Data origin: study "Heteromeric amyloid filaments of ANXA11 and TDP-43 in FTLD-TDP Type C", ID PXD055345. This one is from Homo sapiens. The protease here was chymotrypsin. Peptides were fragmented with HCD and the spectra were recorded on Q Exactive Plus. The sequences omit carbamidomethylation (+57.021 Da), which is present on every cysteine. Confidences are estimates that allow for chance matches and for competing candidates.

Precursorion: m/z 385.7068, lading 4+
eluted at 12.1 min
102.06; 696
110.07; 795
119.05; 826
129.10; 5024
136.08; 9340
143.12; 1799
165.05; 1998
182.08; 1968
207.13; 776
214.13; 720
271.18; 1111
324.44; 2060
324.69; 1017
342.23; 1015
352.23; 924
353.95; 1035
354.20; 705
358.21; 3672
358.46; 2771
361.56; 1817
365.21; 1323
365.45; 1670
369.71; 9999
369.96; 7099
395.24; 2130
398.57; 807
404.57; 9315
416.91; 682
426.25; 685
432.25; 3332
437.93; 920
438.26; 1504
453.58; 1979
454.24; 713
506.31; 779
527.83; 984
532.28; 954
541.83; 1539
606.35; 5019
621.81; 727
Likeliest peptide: RGKAGVKRSAAEM[Oxidation]Y
Estimated confidence: 0.99
Modifications: oxidation on M13; Precursor mass error: -0.4 ppm; Matched intensity: 56%; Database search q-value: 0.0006; Protein match: Heterogeneous nuclear ribonucleoproteins C1/C2 (HNRNPC, P07910); Cleavage: one end was not made by the enzyme
Peak assignments:
182.08  y1
214.13  b2
342.23  b3
207.13  b4++
506.31  b10++
541.83  b11++
361.56  b11+++
606.35  b12++
404.57  b12+++
453.58  b13+++
369.71  prec-CH4SO++++
102.06  Imm-E
136.08  Imm-Y
369.96  prec-CH4SO++++ iso1